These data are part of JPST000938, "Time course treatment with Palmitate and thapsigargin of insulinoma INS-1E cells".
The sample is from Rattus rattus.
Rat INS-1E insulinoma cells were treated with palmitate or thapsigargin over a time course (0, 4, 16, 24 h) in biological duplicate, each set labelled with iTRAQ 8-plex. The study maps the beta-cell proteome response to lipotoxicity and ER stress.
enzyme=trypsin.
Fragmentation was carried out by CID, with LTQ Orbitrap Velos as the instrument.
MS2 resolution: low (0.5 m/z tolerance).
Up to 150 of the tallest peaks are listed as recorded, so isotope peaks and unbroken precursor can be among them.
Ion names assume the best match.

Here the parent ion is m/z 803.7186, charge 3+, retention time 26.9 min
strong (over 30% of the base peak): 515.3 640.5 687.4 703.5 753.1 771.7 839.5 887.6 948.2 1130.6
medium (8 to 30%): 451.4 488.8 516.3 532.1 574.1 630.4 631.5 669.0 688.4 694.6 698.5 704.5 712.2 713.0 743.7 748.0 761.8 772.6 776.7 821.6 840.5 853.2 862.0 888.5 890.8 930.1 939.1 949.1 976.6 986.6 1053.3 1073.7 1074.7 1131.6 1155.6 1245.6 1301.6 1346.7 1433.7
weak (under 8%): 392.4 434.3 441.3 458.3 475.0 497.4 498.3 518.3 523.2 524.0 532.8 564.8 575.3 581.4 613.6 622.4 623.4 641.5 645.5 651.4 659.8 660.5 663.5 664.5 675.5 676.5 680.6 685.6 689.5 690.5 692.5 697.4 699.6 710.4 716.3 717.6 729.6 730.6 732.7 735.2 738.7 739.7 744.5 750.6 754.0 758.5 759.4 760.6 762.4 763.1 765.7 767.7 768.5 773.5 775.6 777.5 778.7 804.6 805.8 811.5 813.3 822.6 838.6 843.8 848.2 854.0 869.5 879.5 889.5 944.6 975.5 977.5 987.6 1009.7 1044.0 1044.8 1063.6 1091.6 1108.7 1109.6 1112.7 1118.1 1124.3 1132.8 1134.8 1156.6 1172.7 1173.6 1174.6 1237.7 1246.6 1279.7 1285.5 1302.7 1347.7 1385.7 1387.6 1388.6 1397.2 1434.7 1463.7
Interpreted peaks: 392.4 (b1+); 451.4 (a2+); 458.3 (y4+); 488.8 (b7++); 497.4 (y5-H2O+); 515.3 (y5+); 516.3 (y5+ M+1); 630.4 (y6+); 640.5 (b10++); 669.0 (b11++); 687.4 (y7+); 688.4 (y7+ M+1); 703.5 (b12-H2O++); 710.4 (b5+); 712.2 (b12++); 753.1 (b13-H2O++); 761.8 (b13++); 821.6 (b6-H2O+); 822.6 (b6-H2O+ M+1); 839.5 (b6+); 840.5 (b6+ M+1); 853.2 (b15-H2O++); 862.0 (b15++); 869.5 (y9-H2O+); 887.6 (y9+); 888.5 (y9+ M+1); 890.8 (b16++); 939.1 (b17-H2O++); 948.2 (b17++); 976.6 (b7+ or b18++); 986.6 (y10+); 987.6 (y10+ M+1); 1063.6 (b8+); 1073.7 (y11+); 1130.6 (y12+); 1131.6 (y12+ M+1); 1245.6 (y13+); 1246.6 (y13+ M+1); 1279.7 (b10+); 1346.7 (y14+); 1347.7 (y14+ M+1); 1433.7 (y15+); 1434.7 (y15+ M+1)
Possible peptides: {"[iTRAQ8plex]-SSSGSEHSTDGSVSLGDGPVSR": "very strong, 99%"}
Elemental formula: C89[13C]7H157N30[15N]O41
Calculated monoisotopic mass: 2408.1358 Da
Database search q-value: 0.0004
Order taken from the database: S2-S5, S14-L15, P19-R22